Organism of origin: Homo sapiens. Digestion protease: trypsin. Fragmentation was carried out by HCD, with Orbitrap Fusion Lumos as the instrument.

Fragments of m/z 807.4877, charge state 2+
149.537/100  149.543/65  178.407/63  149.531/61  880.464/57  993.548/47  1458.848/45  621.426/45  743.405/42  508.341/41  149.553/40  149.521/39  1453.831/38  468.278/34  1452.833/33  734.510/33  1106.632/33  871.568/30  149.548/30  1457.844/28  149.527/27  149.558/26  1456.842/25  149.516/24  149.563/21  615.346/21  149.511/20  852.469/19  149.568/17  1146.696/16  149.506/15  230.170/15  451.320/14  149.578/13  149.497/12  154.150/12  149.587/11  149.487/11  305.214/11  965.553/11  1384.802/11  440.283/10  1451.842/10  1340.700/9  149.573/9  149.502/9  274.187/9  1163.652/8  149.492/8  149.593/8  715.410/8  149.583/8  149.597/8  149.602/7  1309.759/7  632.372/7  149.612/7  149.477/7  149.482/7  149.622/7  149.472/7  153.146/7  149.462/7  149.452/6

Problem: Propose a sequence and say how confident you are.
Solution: (+304.21)-YFQHLLGK(+304.21)
How sure: 99%

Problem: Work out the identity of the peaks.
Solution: cleaved tag = 305.214; a1 = 440.283; y1 = 451.320; b1 = 468.278; y2 = 508.341; b2 = 615.346; y3 = 621.426; a3 = 715.410; y4 = 734.510; b3 = 743.405; a4 = 852.469; y5 = 871.568; b4 = 880.464; a5 = 965.553; b5 = 993.548; b6 = 1106.632; y7 = 1146.696; b7 = 1163.652